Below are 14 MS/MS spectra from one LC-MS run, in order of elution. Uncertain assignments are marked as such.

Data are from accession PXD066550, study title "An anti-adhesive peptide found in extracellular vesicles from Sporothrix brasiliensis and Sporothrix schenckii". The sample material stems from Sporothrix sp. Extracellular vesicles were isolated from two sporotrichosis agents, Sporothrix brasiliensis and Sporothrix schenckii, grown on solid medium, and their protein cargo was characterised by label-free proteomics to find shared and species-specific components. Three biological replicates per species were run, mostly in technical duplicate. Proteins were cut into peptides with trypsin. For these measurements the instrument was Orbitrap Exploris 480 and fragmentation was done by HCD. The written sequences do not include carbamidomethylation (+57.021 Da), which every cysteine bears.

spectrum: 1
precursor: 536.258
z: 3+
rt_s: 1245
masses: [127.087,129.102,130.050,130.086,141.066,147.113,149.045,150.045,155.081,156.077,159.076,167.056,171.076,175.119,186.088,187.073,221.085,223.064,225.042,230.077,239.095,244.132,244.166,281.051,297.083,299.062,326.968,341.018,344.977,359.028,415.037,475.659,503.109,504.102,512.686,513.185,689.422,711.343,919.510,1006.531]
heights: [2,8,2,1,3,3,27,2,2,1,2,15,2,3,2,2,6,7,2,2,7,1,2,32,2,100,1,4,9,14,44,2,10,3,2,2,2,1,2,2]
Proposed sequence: GGADDNGSTEIDVTKK (tentative)
Fragment ions: 147.113 y1+, 711.343 y13++, 186.088 b3+, 129.102 y1-H2O+, 130.086 y1-NH3+

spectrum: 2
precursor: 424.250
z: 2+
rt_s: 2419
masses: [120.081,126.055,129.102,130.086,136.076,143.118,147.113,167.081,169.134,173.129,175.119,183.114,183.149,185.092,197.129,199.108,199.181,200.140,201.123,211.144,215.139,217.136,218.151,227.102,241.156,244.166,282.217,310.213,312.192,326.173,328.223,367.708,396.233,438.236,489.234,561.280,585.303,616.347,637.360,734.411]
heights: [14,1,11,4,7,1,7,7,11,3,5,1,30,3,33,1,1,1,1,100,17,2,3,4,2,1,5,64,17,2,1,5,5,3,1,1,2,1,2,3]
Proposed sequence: IPEVYVK (fair)
Fragment ions: 147.113 y1+, 637.360 y5+, 734.411 y6+, 367.708 y6++, 211.144 b2+, 129.102 y1-H2O+, 130.086 y1-NH3+, 183.149 a2+, 312.192 a3+, 199.108 int PE-CO, 227.102 int PE, 326.173 int PEV, 489.234 int PEVY, 136.076 immonium Y

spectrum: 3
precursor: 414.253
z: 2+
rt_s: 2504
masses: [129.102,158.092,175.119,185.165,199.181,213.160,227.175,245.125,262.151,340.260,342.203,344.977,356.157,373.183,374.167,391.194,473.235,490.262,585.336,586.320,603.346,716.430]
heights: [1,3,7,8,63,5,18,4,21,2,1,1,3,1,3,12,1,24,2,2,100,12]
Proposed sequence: VPTELLR (tentative)
Fragment ions: 175.119 y1+, 158.092 y1-NH3+

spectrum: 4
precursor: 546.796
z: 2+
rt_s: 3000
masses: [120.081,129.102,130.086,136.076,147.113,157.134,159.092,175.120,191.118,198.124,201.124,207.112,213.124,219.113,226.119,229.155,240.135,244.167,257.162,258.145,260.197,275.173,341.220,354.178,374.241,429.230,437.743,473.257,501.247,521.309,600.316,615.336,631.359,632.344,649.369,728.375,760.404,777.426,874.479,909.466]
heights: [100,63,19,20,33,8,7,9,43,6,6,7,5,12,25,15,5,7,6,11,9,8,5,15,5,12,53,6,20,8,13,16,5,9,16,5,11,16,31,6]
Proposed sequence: FAPQQFVQK (firm)
Mods: none
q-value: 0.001
Residues the ladder does not order: none
Fragment ions: 147.113 y1+, 275.173 y2+, 374.241 y3+, 521.309 y4+, 649.369 y5+, 777.426 y6+, 874.479 y7+, 437.743 y7++, 473.257 y8++, 219.113 b2+, 129.102 y1-H2O+, 130.086 y1-NH3+, 257.162 y2-H2O+, 258.145 y2-NH3+, 632.344 y5-NH3+, 760.404 y6-NH3+, 429.230 y7-NH3++, 191.118 a2+, 198.124 int PQ-CO, 226.119 int PQ, 354.178 int PQQ, 501.247 int PQQF, 600.316 int PQQFV, 728.375 int PQQFVQ, 120.081 immonium F

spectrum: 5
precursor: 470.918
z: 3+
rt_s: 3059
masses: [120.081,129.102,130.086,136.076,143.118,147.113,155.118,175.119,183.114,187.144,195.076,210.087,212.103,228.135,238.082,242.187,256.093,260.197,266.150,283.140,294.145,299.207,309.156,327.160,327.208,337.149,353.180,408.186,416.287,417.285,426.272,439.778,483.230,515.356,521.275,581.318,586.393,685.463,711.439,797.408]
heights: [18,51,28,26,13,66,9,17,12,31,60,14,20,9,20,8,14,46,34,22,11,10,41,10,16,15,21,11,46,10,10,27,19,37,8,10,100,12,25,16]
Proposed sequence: RDPNLAYIAYSK (tentative)
Fragment ions: 147.113 y1+, 483.230 b4+, 129.102 y1-H2O+, 130.086 y1-NH3+, 797.408 y7-H2O+, 136.076 immonium Y

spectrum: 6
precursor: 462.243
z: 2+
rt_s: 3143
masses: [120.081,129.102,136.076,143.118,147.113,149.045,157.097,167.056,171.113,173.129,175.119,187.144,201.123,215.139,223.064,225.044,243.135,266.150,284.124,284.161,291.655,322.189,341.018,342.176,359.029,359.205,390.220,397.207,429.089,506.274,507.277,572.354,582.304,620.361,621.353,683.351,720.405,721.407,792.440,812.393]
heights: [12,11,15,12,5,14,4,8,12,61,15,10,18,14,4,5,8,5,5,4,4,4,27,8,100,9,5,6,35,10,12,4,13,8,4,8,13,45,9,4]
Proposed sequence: MGYNIGLR (good)
Mods: none
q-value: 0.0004
Residues the ladder does not order: G2-Y3, N4-L7
Fragment ions: 175.119 y1+, 572.354 y5+, 792.440 y7+, 136.076 immonium Y

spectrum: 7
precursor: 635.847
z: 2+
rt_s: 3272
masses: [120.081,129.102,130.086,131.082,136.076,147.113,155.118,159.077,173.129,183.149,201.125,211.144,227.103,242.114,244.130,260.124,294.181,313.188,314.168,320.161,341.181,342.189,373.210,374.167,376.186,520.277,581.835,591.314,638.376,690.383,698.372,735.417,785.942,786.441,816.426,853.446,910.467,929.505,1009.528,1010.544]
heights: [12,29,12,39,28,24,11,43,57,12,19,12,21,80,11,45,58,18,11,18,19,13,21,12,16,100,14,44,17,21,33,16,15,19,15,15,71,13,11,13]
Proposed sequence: IGTTSIPLDPEK (good)
Mods: none
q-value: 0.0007
Residues the ladder does not order: I1-T4, S5-I6, P7-E11
Fragment ions: 147.113 y1+, 698.372 y6+, 373.210 b4+, 129.102 y1-H2O+, 130.086 y1-NH3+, 341.181 y6-NH3++
Likely also present: SATVGYVAPEFK (2+, m/z 634.83): 159.077 b2+, 260.124 b3+, 294.181 y2+, 520.277 y4+, 591.314 y5+, 690.383 y6+, 853.446 y7+, 910.467 y8+

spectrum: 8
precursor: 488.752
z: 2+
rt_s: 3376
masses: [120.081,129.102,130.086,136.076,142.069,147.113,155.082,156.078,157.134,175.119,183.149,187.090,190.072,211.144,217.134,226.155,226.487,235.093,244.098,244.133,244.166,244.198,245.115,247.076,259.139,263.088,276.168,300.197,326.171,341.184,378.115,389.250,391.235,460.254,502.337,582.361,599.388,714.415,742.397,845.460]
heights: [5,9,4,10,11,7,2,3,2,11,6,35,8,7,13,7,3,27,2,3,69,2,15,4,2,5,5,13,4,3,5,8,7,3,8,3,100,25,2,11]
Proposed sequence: MMDPLITR (firm)
Mods: none
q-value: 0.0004
Residues the ladder does not order: none
Fragment ions: 175.119 y1+, 276.168 y2+, 389.250 y3+, 502.337 y4+, 599.388 y5+, 300.197 y5++, 714.415 y6+, 845.460 y7+, 263.088 b2+, 378.115 b3+, 259.139 y2-NH3+, 582.361 y5-NH3+, 235.093 a2+, 183.149 int PL-CO, 211.144 int PL, 247.076 int MD, 326.171 int DPL

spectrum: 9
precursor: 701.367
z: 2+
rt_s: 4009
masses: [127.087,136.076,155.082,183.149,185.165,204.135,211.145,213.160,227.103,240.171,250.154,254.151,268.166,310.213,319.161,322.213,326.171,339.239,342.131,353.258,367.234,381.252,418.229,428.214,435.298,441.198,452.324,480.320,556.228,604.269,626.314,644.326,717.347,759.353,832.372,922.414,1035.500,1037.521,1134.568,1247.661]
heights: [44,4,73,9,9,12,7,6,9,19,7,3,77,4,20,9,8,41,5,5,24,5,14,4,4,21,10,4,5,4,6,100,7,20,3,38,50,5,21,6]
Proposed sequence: GPLVIYDPEVDGK (firm)
Mods: none
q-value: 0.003
Residues the ladder does not order: G1-P2, P8-E9, G12-K13
Fragment ions: 204.135 y2+, 319.161 y3+, 418.229 y4+, 644.326 y6+, 759.353 y7+, 922.414 y8+, 1035.500 y9+, 1134.568 y10+, 1247.661 y11+, 155.082 b2+, 268.166 b3+, 367.234 b4+, 480.320 b5+, 626.314 y6-H2O+, 250.154 b3-H2O+, 127.087 a2+, 240.171 a3+, 339.239 a4+, 452.324 a5+, 183.149 int PL-CO, 185.165 int LV-CO, 211.145 int PL, 213.160 int LV, 227.103 int PE, 310.213 int PLV, 326.171 int PEV, 342.131 int DPE, 441.198 int DPEV, 136.076 immonium Y

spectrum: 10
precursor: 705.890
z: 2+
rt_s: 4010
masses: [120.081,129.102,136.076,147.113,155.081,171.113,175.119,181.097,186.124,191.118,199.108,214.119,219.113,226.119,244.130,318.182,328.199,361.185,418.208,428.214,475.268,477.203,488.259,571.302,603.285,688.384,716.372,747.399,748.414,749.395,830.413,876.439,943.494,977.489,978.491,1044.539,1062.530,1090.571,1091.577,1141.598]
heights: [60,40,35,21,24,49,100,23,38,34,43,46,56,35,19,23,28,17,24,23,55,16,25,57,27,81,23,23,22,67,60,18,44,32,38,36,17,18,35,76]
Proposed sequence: LGVPTINLDQQGR (firm)
Mods: none
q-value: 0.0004
Residues the ladder does not order: L1-G2, Q10-G12
Fragment ions: 175.119 y1+, 488.259 y4+, 603.285 y5+, 716.372 y6+, 830.413 y7+, 943.494 y8+, 1044.539 y9+, 1141.598 y10+, 571.302 y10++, 171.113 b2+

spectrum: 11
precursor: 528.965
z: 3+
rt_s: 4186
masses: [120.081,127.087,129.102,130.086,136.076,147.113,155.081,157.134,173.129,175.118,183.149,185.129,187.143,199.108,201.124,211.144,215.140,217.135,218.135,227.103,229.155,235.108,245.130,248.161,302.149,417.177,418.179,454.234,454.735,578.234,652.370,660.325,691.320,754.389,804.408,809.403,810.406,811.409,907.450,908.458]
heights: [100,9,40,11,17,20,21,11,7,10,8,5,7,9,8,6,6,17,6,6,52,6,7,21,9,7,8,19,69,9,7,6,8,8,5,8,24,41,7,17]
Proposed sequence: KTEVPLILICNER (good)
Mods: only the fixed ones
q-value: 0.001
Residues the ladder does not order: K1-I7, C10-E12
Fragment ions: 175.118 y1+, 578.234 y4+, 691.320 y5+, 804.408 y6+

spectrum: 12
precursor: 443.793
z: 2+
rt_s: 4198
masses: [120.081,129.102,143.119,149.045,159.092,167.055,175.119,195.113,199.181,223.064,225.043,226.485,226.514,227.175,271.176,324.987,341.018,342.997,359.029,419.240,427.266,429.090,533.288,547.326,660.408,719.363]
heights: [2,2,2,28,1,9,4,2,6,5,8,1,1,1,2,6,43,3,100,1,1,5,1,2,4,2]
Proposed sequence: IIIGPFVK (tentative) or LIIGPFVK (tentative)
Fragment ions under the best match: 547.326 y5+, 660.408 y6+, 227.175 b2+, 129.102 y1-H2O+, 199.181 a2+, 120.081 immonium F

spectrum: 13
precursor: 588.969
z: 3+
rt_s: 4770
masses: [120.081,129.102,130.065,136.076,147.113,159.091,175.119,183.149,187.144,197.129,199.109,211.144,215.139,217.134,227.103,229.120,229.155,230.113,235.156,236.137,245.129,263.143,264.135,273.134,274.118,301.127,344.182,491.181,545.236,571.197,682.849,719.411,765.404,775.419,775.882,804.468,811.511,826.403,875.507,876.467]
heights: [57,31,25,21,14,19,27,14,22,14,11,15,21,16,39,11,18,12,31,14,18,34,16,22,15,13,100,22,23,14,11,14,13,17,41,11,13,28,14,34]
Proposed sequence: LTADRPSQMGWIFSR (good)
Mods: none
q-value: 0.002
Residues the ladder does not order: A3-D4, R5-M9, G10-S14
Fragment ions: 175.119 y1+, 765.404 y6+, 682.849 y11++, 775.882 y13++, 826.403 y14++, 215.139 b2+, 197.129 b2-H2O+, 187.144 a2+, 120.081 immonium F, 159.091 immonium W

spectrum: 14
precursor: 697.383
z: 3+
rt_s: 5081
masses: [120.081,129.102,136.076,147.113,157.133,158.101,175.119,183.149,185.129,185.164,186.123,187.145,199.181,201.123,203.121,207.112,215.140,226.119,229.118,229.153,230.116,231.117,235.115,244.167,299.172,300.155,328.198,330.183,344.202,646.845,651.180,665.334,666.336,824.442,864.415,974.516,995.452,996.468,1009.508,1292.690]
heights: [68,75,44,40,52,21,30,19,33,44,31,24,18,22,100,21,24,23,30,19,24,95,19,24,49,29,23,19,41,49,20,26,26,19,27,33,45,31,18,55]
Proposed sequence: MVLVGAGGIPHEQLVELAEK (good)
Mods: none
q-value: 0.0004
Residues the ladder does not order: M1-V2, G5-I9, P10-E19
Fragment ions: 147.113 y1+, 1292.690 y11+, 646.845 y11++, 824.442 y16++, 231.117 b2+, 344.202 b3+, 129.102 y1-H2O+, 203.121 a2+, 299.172 int AGGI